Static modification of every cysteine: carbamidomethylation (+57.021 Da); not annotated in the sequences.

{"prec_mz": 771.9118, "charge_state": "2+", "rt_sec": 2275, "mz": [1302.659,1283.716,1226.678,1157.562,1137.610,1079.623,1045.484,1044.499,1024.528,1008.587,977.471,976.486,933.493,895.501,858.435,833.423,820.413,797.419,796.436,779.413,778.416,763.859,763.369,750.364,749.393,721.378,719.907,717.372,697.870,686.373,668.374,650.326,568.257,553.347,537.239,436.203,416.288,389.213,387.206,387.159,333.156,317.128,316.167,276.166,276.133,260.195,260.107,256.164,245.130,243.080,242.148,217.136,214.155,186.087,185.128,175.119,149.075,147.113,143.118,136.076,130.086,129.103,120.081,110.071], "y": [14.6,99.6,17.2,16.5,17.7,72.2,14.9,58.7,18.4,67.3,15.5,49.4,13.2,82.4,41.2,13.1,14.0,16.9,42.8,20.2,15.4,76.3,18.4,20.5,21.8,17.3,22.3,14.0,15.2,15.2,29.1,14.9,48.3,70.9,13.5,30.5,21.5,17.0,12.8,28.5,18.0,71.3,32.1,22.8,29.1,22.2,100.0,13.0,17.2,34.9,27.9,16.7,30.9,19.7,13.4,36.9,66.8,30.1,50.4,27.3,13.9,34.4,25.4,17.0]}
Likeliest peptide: MQGFALVQDHGVLK
Confidence: high
Molecular formula: C69H111N19O19S
Theoretical neutral mass: 1541.8024 Da
Precursor mass error: +4.3 ppm
Residues the ladder does not order: M1-Q2, G11-V12
Labelled peaks:
ion	m/z
y1 +K	147.113
y2 +L	260.195
y4 +GV	416.288
y5 +H	553.347
y6 +D	668.374
y7 +Q	796.436
y8 +V	895.501
y9 +L	1008.587
y10 +A	1079.623
y12 +GF	1283.716
b2 +MQ	260.107
b3 +G	317.128
y1-18	129.103
y1-17	130.086
y7-18	778.416
y7-17	779.413
y13-17^2	697.870
b2-17	243.080
internal-AL	185.128
internal-QG	186.087
internal-GFA	276.133
internal-QGF	333.156
immonium H	110.071
immonium F	120.081

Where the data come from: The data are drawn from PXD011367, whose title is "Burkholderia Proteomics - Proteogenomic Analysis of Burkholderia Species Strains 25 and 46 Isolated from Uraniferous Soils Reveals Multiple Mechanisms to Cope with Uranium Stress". The sample comes from Burkholderia sp. H5.7(2011). Conditions of this sample: strain: SRS-46; genome: SAMN08567954; material: cells; treatment: untreated (no uranium); dose: 0 µM uranium; time: 1 day; medium: 4 M medium with 0.04% yeast extract. The digesting enzyme was trypsin. Analysis was carried out on Q Exactive.